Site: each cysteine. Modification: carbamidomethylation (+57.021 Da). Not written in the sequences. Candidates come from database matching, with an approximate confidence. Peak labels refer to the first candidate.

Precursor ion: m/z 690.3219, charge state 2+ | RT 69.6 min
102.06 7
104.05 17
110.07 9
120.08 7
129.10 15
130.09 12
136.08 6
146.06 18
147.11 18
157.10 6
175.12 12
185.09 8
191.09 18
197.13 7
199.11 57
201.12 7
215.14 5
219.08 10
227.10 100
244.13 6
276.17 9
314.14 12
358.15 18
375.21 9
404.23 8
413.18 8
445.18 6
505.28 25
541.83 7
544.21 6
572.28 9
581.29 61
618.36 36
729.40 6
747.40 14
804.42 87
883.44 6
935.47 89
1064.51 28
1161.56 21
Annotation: y1 +R (175.12); y2 +T (276.17); y3 +Q (404.23); y4 +T (505.28); y5 +L (618.36); y6 +E (747.40); y7 +G (804.42); y8 +M (935.47); y9 +E (1064.51); y10 +P (1161.56); y10++ (581.29); b2 +MS (219.08); b4 +PE (445.18); y6-H2O (729.40); y10-H2O++ (572.28); a2 (191.09); internal SP-CO (157.10); internal SP (185.09); internal LT-H2O (197.13); internal PE-CO (199.11); internal LT (215.14); internal PE (227.10); internal SPE (314.14); internal PEM (358.15); internal PEMGE (544.21); imm. E (102.06); imm. M (104.05)
What it could be:
1. MSPEMGELTQTR (0.99)
Precursor error: +5.2 ppm; Protein: 6-phosphofructo-2-kinase/fructose-2,6-bisphosphatase 1 (PFKFB1, P16118); Location: 1-12; Protein's organism: Homo sapiens; Neutral mass: 1378.629 Da

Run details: The sample analysed here came from Homo sapiens. Sample details: method: Q Exactive, LC-MS/MS. Protease for the digest: trypsin. The fragments were produced by HCD.